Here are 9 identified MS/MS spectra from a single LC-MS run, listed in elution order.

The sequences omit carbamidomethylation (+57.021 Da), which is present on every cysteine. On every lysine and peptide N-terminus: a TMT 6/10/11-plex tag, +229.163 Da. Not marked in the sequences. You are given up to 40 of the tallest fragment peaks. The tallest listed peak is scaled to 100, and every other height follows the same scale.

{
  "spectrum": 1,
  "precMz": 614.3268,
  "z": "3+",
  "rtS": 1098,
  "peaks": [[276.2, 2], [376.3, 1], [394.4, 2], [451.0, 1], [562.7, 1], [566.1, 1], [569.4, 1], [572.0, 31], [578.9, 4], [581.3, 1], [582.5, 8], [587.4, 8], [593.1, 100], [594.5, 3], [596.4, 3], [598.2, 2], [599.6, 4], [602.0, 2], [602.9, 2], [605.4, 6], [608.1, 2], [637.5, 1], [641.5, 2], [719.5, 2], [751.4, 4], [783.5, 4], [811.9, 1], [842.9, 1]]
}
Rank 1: KAEIAM(+15.99)NM(+15.99)GETR
Estimated confidence: 90%
Other candidates: nothing close
Bond coverage: 3 of 11
Source protein: FRAS1-related extracellular matrix protein 1 (FREM1, Q5H8C1)
Fragment assignments: 587.4 = b1+ | 783.5 = b10++ | 276.2 = y2+ | 394.4 = b3++

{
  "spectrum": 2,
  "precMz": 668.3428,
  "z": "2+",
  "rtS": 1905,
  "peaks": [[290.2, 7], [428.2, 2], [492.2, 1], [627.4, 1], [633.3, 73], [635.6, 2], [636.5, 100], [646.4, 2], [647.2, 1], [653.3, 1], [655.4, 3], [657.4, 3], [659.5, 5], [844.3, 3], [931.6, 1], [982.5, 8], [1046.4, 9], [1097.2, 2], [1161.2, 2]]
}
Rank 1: M(+15.99)DNVLIDDR
Estimated confidence: 90%
Other candidates: nothing close
Bond coverage: 3 of 8
Source protein: Peptidyl-prolyl cis-trans isomerase-like 4 (PPIL4, Q8WUA2)
Fragment assignments: 1046.4 = b7+ | 290.2 = y2+ | 659.5 = p-H2O++ | 844.3 = y7+ | 492.2 = b2+ | 931.6 = b6+

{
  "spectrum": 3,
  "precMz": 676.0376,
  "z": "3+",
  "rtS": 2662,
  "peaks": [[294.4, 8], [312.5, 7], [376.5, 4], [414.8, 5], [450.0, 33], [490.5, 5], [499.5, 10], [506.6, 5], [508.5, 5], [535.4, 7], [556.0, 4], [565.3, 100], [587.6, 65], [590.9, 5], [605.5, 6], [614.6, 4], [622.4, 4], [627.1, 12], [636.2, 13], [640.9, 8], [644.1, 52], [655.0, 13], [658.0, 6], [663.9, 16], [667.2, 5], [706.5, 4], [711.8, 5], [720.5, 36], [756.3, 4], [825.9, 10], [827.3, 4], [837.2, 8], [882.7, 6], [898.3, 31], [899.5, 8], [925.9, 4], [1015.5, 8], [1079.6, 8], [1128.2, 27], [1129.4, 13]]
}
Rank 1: QQQEGTNLPDVPNK
Estimated confidence: 90%
Other candidates: nothing close
Bond coverage: 3 of 13
Source protein: Zinc finger protein 462 (ZNF462, Q96JM2)
Fragment assignments: 720.5 = b11++ | 450.0 = y6++ | 898.3 = y6+ | 1128.2 = b8+ | 1129.4 = b8+ iso1 | 825.9 = b13++ or y13-H2O++ | 1015.5 = b7+ | 899.5 = y6+ iso1

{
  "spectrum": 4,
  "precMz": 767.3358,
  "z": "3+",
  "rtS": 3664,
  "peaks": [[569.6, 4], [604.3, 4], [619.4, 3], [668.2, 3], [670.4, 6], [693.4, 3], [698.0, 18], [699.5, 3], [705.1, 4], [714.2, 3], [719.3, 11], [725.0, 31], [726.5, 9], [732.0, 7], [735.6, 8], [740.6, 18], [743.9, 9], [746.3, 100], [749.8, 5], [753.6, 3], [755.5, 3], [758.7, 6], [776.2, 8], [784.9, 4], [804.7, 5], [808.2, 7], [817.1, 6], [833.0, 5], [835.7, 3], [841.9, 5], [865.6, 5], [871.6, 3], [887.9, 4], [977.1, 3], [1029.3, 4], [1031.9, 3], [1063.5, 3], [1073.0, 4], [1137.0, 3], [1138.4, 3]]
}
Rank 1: FM(+15.99)PAAEGTICGHDM(+15.99)WCR
Estimated confidence: 90%
Other candidates: nothing close
Bond coverage: 2 of 16
Source protein: A disintegrin and metalloproteinase with thrombospondin motifs 16 (ADAMTS16, Q8TE57)
Fragment assignments: 668.2 = y4+ | 1063.5 = b16++

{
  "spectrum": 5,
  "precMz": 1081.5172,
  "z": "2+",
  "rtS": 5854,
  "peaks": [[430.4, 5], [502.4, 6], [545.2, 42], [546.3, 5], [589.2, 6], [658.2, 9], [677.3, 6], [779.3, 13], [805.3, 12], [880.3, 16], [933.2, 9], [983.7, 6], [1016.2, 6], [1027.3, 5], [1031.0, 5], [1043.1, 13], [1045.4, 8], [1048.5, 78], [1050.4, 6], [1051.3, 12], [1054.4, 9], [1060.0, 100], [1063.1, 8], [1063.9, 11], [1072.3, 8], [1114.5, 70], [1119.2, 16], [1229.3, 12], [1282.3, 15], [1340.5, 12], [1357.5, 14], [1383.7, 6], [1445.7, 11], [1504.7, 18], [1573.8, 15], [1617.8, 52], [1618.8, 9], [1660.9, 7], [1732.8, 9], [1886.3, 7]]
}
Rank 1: AEDLFQDAYYQSPETR
Estimated confidence: 99%
Other candidates: nothing close
Bond coverage: 11 of 15
Source protein: Probable bifunctional dTTP/UTP pyrophosphatase/methyltransferase protein (ASMTL, O95671)
Fragment assignments: 1048.5 = b7+ | 1114.5 = y9+ | 1617.8 = y13+ | 545.2 = b3+ | 1504.7 = y12+ | 880.3 = y7+ | 1282.3 = b9+ | 1573.8 = b11+ | 1357.5 = y11+ | 1043.1 = y8+ | 1340.5 = y11-NH3+ | 805.3 = b5+ | 1229.3 = y10+ | 1445.7 = b10+ | 933.2 = b6+ | 1618.8 = y13+ iso1 | 1732.8 = y14+ | 658.2 = b4+ | 1072.3 = p-H2O++ | 1660.9 = b12+ | 589.2 = y5+ | 502.4 = y4+ | 430.4 = b2+ | 546.3 = b3+ iso1

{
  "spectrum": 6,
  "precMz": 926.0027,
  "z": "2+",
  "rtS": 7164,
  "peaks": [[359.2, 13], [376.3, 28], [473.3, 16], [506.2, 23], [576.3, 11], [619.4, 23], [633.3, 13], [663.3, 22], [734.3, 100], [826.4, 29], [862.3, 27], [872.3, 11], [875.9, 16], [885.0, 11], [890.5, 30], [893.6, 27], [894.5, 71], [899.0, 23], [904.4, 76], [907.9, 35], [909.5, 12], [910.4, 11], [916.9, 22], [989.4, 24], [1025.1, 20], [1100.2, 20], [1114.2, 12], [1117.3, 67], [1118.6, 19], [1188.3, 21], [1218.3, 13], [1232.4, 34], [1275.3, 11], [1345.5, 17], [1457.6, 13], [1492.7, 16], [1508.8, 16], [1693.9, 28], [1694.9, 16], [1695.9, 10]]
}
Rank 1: EFIDQYYSSIK
Estimated confidence: 99%
Other candidates: nothing close
Bond coverage: 9 of 10
Source protein: Nitric oxide synthase 1 (NOS1, P29475)
Fragment assignments: 734.3 = b4+ | 1117.3 = y7+ | 1232.4 = y8+ | 826.4 = y5+ | 376.3 = y1+ | 862.3 = b5+ | 989.4 = y6+ | 619.4 = b3+ | 506.2 = b2+ | 663.3 = y4+ | 916.9 = p-H2O++ | 1188.3 = b7+ | 1345.5 = y9+ or b9-NH3+ | 1492.7 = y10+ | 359.2 = b1+ or y1-NH3+ | 1457.6 = b10-H2O+ | 576.3 = y3+ | 1275.3 = b8+

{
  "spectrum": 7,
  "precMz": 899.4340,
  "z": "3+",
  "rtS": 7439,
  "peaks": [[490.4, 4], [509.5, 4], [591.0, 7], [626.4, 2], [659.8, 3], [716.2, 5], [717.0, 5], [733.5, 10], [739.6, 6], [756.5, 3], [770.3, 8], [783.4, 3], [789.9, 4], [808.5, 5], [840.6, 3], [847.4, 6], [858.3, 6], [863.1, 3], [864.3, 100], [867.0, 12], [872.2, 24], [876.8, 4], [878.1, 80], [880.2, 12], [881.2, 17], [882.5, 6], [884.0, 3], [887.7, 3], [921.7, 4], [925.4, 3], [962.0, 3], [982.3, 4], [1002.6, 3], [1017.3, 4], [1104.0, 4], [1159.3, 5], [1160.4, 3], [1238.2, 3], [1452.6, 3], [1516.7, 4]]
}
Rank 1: LENNM(+15.99)PFFYDYHFNENK
Estimated confidence: 90%
Other candidates: nothing close
Bond coverage: 7 of 16
Source protein: Probable E3 ubiquitin-protein ligase HECTD4 (HECTD4, Q9Y4D8)
Fragment assignments: 880.2 = y5+ | 733.5 = y4+ | 591.0 = y7++ | 847.4 = b5+ | 876.8 = y11++ | 1516.7 = b10+ | 509.5 = y6++ | 490.4 = y2+ | 925.4 = y12++ | 840.6 = b11++

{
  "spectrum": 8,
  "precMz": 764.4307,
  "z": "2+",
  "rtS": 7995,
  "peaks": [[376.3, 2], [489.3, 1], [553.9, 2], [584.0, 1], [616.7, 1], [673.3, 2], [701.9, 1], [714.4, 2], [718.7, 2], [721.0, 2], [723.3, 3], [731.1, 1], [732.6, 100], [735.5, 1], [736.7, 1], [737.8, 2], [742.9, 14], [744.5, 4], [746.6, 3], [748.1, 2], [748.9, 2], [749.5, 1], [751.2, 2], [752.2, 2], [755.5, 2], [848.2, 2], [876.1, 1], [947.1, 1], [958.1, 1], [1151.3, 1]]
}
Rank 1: M(+15.99)GFAVLLVNYR
Estimated confidence: 90%
Other candidates: nothing close
Bond coverage: 1 of 10
Source protein: Acylamino-acid-releasing enzyme (APEH, P13798)
Fragment assignments: 723.3 = a5+ | 751.2 = b5+ | 755.5 = p-H2O++

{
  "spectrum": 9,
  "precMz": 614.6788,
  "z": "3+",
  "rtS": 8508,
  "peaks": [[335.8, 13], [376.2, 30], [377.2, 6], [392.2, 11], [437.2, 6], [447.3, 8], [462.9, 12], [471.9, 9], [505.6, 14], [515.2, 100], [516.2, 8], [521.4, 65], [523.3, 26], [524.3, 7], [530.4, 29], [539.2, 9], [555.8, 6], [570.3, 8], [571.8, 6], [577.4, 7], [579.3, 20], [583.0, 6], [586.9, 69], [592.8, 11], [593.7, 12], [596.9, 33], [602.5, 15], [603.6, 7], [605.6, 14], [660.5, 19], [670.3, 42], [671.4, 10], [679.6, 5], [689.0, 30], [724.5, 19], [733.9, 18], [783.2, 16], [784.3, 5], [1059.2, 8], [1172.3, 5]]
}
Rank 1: TPNFPSSVLFM(+15.99)K
Estimated confidence: 90%
Other candidates: nothing close
Bond coverage: 6 of 11
Source protein: Myoferlin (MYOF, Q9NZM1)
Fragment assignments: 586.9 = b9++ | 521.4 = b8-H2O++ | 670.3 = y3+ | 689.0 = b4+ | 376.2 = y1+ | 530.4 = b8++ | 523.3 = y2+ | 660.5 = b10++ | 733.9 = b11++ | 783.2 = y4+ | 335.8 = y3++ | 392.2 = y4++ | 671.4 = y3+ iso1 | 471.9 = b7-H2O++ | 577.4 = y8++ | 377.2 = y1+ iso1 | 437.2 = b6++ | 784.3 = y4+ iso1

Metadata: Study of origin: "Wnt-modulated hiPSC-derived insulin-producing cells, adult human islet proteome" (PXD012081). Source species: Homo sapiens. Sample details: run type: fraction series; material: hiPSC-derived pancreatic endocrine cells and adult pancreatic islets (mixed in TMT pool); extract: basic pH reversed-phase peptide fraction. The proteins were cleaved with trypsin. Tandem mass spectra were obtained on Orbitrap Fusion by means of CID fragmentation. Low-resolution MS/MS; allow 0.5 m/z on fragment masses.